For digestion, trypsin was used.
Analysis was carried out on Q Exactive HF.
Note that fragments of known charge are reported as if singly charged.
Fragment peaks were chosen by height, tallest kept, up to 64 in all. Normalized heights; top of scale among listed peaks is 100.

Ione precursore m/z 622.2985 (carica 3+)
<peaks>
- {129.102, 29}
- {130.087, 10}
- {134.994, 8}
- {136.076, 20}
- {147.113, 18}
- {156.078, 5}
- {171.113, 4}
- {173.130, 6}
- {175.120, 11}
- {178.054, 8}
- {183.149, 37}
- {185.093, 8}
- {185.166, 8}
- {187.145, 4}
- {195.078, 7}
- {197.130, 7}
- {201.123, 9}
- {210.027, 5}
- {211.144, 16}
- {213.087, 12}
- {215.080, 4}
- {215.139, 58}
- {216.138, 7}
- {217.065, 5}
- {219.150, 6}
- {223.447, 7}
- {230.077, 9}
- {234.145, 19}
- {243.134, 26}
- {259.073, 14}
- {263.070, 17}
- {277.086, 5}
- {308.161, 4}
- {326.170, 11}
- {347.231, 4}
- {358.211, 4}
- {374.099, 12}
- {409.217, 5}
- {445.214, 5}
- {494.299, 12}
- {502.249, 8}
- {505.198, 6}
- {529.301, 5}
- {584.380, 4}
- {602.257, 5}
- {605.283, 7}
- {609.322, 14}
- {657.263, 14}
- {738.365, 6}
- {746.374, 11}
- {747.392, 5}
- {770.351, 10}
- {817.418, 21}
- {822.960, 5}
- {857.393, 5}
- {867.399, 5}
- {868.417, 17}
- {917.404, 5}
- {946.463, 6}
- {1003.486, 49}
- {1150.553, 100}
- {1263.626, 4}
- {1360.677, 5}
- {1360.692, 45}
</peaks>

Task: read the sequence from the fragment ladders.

A precursor at m/z 622.2985 with charge 3+ means a neutral mass of 1863.874 Da.

y ions in order from the C-terminus, measured from water plus a proton (19.018):
y1 147.113: +128.095 = K
y2 234.145: +87.032 = S
y3 347.231: +113.086 = L/I
y4 494.299: +147.068 = F
y5 609.322: +115.023 = D
y6 746.374: +137.052 = H
y7 817.418: +71.044 = A
y8 946.463: +129.045 = E
y9 1003.486: +57.023 = G
y10 1150.553: +147.067 = F
y11 1263.626: +113.073 = L/I
y12 1360.692: +97.066 = P
Taking the last y ion from MH+ leaves 504.19 = a gap that this step does not resolve

b fragments, read from the N-terminus, starting with one proton (1.007):
b2 243.134: +242.127 = a gap consistent with E + L/I, or K + N
b4 505.198: +262.064 = a gap consistent with D + M(+15.99), or M + M
b5 602.257: +97.059 = P

Putting the steps together: <242.127><262.064>PLFGEAHDFLSK. This is not a full sequence. Each L may be isoleucine.

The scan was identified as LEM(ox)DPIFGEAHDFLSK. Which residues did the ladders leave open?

- LE: calculated 242.127, observed 242.127
- M(ox)D: calculated 262.062, observed 262.064
Calculated mass 1863.871 Da; observed 1863.874 Da.

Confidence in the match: firm, 99%
Assigned peaks:
m/z 129.102: y1-H2O
m/z 130.087: y1-NH3
m/z 147.113: y1
m/z 173.130: LS-CO internal
m/z 183.149: PI-CO internal
m/z 185.093: DP-CO internal
m/z 201.123: LS internal
m/z 211.144: PI internal
m/z 213.087: DP internal
m/z 215.139: a2
m/z 216.138: y2-H2O
m/z 234.145: y2
m/z 243.134: b2
m/z 259.073: EM(ox)-H2O internal
m/z 263.070: M(ox)D internal
m/z 277.086: EM(ox) internal
m/z 326.170: b3-CH4SO
m/z 347.231: y3
m/z 358.211: PIF internal
m/z 409.217: y7 2+
m/z 494.299: y4
m/z 502.249: y9 2+
m/z 505.198: b4
m/z 602.257: b5
m/z 609.322: y5
m/z 738.365: y13 2+
m/z 746.374: y6
m/z 817.418: y7
m/z 867.399: y15-H2O 2+
m/z 946.463: y8
m/z 1003.486: y9
m/z 1150.553: y10
m/z 1263.626: y11
m/z 1360.692: y12